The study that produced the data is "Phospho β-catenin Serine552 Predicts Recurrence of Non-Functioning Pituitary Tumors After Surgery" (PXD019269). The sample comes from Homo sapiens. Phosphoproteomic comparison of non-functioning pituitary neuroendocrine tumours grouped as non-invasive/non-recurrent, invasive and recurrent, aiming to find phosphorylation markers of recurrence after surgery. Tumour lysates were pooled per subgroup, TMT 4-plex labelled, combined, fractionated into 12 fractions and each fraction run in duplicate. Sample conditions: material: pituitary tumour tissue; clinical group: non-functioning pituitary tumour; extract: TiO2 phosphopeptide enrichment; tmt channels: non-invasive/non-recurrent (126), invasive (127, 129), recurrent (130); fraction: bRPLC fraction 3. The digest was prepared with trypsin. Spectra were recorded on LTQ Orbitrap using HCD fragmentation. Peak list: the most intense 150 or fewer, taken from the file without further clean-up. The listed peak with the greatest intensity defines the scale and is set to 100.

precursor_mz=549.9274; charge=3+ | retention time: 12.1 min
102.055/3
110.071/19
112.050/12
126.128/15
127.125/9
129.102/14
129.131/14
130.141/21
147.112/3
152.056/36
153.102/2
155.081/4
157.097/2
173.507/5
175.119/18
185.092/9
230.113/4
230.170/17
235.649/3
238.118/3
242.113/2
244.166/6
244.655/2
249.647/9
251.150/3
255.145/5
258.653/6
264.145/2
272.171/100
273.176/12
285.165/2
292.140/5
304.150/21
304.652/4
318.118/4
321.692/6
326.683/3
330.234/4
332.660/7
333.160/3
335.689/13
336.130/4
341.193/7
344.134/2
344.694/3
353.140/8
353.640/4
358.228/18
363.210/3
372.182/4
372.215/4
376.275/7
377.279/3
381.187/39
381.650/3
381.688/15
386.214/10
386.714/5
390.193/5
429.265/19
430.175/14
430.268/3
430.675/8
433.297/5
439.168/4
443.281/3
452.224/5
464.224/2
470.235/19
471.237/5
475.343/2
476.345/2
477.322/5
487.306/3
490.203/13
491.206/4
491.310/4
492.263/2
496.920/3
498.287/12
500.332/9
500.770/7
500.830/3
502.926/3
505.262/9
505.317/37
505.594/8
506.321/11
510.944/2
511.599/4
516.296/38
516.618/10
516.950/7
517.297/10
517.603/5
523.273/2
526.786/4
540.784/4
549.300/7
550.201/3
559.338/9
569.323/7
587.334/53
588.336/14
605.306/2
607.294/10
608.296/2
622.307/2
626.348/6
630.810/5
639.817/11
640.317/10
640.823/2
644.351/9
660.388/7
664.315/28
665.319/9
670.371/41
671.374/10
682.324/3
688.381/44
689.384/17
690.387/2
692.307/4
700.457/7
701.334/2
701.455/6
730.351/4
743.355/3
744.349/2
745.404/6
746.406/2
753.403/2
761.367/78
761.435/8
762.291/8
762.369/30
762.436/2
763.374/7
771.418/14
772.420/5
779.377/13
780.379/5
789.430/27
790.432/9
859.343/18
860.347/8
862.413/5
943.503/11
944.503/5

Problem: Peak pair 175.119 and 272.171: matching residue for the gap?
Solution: A gap of 97.052 fits proline (P), residue mass 97.053.

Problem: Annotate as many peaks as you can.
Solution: {"175.119": "y1", "272.171": "y2", "439.168": "y3", "353.140": "y5(2+)", "762.291": "y6", "381.650": "y6(2+)", "859.343": "y7", "430.175": "y7(2+)", "358.228": "b1", "429.265": "b2", "516.296": "b3", "587.334": "b4", "688.381": "b5", "789.430": "b6", "943.503": "b8", "540.784": "b9(2+)", "605.306": "b10(2+)", "255.145": "y2-NH3", "341.193": "y3-H3PO4", "470.235": "y4-H3PO4", "550.201": "y4-H2O", "607.294": "y5-H3PO4", "304.150": "y5-H3PO4(2+)", "344.134": "y5-H2O(2+)", "664.315": "y6-H3PO4", "332.660": "y6-H3PO4(2+)", "761.367": "y7-H3PO4", "381.187": "y7-H3PO4(2+)", "862.413": "y8-H3PO4", "498.287": "b3-H2O", "569.323": "b4-H2O", "670.371": "b5-H2O", "771.418": "b6-H2O", "639.817": "b11-H3PO4(2+)", "330.234": "a1", "559.338": "a4", "660.388": "a5", "761.435": "a6", "155.081": "internal-PG", "230.113": "internal-ASA", "292.140": "internal-PGH", "102.055": "imm(E)", "110.071": "imm(H)", "230.170": "whole tag", "126.128": "reporter ion", "127.125": "reporter ion", "129.131": "reporter ion", "130.141": "reporter ion", "273.176": "y2 iso1", "304.652": "y5-H3PO4(2+) iso1", "333.160": "y6-H3PO4(2+) iso1", "353.640": "y5(2+) iso1", "381.688": "y7-H3PO4(2+) iso1", "430.268": "b2 iso1", "430.675": "y7(2+) iso1", "471.237": "y4-H3PO4 iso1", "517.297": "b3 iso1", "588.336": "b4 iso1", "608.296": "y5-H3PO4 iso1", "640.317": "b11-H3PO4(2+) iso1", "640.823": "b11-H3PO4(2+) iso2", "665.319": "y6-H3PO4 iso1", "671.374": "b5-H2O iso1", "689.384": "b5 iso1", "690.387": "b5 iso2", "762.369": "y7-H3PO4 iso1", "762.436": "a6 iso1", "763.374": "y7-H3PO4 iso2", "772.420": "b6-H2O iso1", "790.432": "b6 iso1", "860.347": "y7 iso1", "944.503": "b8 iso1"}

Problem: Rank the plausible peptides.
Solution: (tmt)-QASATTPGHES(ph)PR
Confidence: 99%

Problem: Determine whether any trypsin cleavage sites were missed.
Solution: None.